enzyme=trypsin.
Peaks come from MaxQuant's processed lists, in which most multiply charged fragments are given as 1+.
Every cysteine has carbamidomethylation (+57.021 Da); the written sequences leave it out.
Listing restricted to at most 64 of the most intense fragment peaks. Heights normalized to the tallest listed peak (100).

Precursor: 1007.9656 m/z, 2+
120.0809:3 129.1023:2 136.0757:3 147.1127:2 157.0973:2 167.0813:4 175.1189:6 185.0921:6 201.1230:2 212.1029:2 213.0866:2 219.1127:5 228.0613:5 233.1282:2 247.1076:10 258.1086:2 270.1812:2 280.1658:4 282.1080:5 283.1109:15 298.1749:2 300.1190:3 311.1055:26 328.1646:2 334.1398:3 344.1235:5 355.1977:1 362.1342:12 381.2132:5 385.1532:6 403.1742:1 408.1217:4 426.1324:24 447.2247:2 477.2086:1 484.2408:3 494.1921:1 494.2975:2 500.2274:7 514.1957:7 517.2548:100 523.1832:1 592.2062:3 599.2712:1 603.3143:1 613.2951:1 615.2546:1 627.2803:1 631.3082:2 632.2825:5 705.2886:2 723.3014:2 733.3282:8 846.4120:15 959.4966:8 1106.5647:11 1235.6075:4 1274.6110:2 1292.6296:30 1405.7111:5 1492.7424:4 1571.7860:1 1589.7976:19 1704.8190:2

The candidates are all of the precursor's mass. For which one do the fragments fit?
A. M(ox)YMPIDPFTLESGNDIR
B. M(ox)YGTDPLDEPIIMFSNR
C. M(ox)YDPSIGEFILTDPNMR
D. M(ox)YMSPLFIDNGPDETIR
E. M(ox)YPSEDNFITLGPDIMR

Choice C, M(ox)YDPSIGEFILTDPNMR.

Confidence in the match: confident
Assignments:
* 175.12 = y(1)
* 517.25 = y(4)
* 632.28 = y(5)
* 733.33 = y(6)
* 846.41 = y(7)
* 959.50 = y(8)
* 1106.56 = y(9)
* 1235.61 = y(10)
* 1292.63 = y(11)
* 1405.71 = y(12)
* 1492.74 = y(13)
* 1589.80 = y(14)
* 1704.82 = y(15)
* 311.11 = b(2)
* 426.13 = b(3)
* 523.18 = b(4)
* 723.30 = b(6)
* 403.17 = y(3)-NH3
* 500.23 = y(4)-NH3
* 615.25 = y(5)-NH3
* 1274.61 = y(11)-H2O
* 1571.79 = y(14)-H2O
* 247.11 = b(2)-CH4SO
* 362.13 = b(3)-CH4SO
* 408.12 = b(3)-H2O
* 592.21 = b(5)-H2O
* 705.29 = b(6)-H2O
* 283.11 = a(2)
* 157.10 = int. PS-CO
* 167.08 = int. PS-H2O
* 185.09 = int. PS
* 201.12 = int. SI
* 212.10 = int. PN
* 213.09 = int. DP
* 280.17 = int. PSI-H2O
* 282.11 = int. DPS-H2O
* 298.17 = int. PSI
* 300.12 = int. DPS
* 334.14 = int. GEF
* 355.20 = int. PSIG
* 447.22 = int. IGEF
* 484.24 = int. PSIGE
* 631.31 = int. PSIGEF
* 120.08 = immonium F
* 136.08 = immonium Y